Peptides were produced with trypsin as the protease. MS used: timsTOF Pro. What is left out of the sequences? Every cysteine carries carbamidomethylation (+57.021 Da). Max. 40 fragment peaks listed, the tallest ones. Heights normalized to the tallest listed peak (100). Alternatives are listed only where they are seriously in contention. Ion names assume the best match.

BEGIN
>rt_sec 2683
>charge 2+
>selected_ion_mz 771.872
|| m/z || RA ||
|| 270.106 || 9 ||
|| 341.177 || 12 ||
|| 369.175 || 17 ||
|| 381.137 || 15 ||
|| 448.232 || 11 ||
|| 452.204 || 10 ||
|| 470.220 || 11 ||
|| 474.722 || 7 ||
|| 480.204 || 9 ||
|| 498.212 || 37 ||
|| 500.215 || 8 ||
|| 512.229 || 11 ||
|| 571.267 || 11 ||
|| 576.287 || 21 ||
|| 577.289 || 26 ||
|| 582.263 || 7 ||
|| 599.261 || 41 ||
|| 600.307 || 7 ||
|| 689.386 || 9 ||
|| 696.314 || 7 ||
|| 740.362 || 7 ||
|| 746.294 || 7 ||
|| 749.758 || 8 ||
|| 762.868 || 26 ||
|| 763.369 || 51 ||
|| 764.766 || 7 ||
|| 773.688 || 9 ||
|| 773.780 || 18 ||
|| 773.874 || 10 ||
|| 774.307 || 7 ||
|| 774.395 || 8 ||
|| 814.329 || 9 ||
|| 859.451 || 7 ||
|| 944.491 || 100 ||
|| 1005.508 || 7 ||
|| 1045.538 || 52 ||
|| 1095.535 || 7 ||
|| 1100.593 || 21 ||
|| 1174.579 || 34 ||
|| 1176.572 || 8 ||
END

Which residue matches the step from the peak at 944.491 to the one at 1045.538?
With a residue mass of 101.048, threonine (T) matches the gap of 101.047.

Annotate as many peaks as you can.
448.232  y3 +ICR
576.287  y4 +Q
944.491  y8
1045.538  y9 +T
1174.579  y10 +E
270.106  b3 +GPD
369.175  b4 +V
498.212  b5 +E
599.261  b6 +T
696.314  b7 +P
480.204  b5-H2O
341.177  a4
470.220  a5
571.267  a6
762.868  parent-H2O++
763.369  parent-NH3++

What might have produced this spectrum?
{"GPDVETPSAIQICR": "98%"}

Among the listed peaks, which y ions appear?
y3, y4, y8, y9 and y10.

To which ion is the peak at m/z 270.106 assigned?
The ion b3 accounts for m/z 270.106: the first 3 residues (GPD), charge 1+.